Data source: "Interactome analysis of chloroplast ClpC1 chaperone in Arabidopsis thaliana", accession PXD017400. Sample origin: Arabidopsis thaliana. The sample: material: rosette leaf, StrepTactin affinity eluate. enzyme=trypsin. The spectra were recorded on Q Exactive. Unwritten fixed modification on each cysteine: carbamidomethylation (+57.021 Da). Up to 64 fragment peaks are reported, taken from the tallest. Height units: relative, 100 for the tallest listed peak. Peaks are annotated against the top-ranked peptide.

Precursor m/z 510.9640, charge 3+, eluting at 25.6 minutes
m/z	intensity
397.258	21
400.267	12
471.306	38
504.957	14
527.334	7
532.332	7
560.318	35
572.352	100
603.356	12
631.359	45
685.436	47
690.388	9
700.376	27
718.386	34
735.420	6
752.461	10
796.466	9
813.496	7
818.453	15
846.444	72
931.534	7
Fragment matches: 397.258 (b3), 400.267 (y3), 471.306 (y4), 504.957 (p-H2O+++), 560.318 (b4), 572.352 (y5), 631.359 (b5), 685.436 (y6), 700.376 (b6-H2O), 718.386 (b6), 796.466 (y7-NH3), 813.496 (y7), 818.453 (a7), 846.444 (b7)
First choice: [+27.9949]-RVIYASQITAKPR
Match probability: 80%
Alternatives: -